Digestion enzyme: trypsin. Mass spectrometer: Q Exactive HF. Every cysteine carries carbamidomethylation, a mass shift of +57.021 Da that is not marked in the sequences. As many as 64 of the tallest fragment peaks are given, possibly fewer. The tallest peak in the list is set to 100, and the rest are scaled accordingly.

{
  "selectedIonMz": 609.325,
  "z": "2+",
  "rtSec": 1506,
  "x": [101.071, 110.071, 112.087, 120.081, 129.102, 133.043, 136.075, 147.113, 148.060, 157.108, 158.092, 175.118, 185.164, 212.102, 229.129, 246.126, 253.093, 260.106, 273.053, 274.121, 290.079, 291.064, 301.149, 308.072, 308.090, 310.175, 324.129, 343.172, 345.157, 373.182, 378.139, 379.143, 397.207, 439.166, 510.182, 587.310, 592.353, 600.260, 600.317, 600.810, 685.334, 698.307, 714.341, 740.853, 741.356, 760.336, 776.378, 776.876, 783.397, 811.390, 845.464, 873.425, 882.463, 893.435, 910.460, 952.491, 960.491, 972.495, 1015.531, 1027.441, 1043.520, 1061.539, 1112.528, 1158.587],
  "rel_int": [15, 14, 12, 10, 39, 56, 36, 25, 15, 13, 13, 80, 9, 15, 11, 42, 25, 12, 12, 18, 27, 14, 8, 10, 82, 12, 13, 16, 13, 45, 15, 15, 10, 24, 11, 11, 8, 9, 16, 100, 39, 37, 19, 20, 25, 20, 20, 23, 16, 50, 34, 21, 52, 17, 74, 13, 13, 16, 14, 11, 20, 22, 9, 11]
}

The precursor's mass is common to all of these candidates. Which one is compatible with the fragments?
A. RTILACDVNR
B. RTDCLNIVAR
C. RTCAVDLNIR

B fits best.

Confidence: 0.99
Marked peaks: 112.087 is immonium R-NH3; 133.043 is immonium C(cam); 157.108 is y1-H2O; 158.092 is y1-NH3; 175.118 is y1; 229.129 is y2-NH3; 373.182 is b3; 600.317 is parent-H2O 2+; 600.810 is parent-NH3 2+; 760.336 is b6; 845.464 is y7; 873.425 is b7; 960.491 is y8; 972.495 is b8; 1015.531 is a9; 1043.520 is b9; 1061.539 is y9